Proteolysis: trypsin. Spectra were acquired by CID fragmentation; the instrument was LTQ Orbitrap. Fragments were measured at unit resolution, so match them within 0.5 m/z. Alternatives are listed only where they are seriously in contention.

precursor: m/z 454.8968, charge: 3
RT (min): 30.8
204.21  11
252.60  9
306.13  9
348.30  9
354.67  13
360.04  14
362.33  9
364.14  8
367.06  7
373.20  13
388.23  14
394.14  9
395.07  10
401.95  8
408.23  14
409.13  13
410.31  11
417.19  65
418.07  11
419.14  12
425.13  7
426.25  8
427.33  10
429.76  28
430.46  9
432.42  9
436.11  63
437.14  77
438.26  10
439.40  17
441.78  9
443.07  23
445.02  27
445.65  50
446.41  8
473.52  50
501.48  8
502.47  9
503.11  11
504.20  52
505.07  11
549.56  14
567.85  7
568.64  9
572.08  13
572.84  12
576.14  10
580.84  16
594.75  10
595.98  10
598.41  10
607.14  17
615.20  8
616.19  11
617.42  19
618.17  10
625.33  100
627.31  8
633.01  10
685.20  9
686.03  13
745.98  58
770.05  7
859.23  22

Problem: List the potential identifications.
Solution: MDSEIGLLSGGQR (99%)

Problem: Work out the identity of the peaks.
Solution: {"360.04": "y3", "417.19": "y4", "504.20": "y5", "617.42": "y6", "394.14": "y8++", "616.19": "y12++", "576.14": "b5", "633.01": "b6", "859.23": "b8", "430.46": "b8++", "473.52": "b9++", "502.47": "b10++", "594.75": "b12++", "445.02": "b4-H2O", "615.20": "b6-H2O", "418.07": "y4 13C", "505.07": "y5 13C"}

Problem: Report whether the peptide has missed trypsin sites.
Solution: No missed sites.

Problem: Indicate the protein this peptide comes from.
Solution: Putative ABC transport system ATP-binding protein (C8U37_108101, A0A2T5IL53), residues 148 to 160.

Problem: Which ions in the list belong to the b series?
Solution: b5, b6, b8, b9, b10 and b12.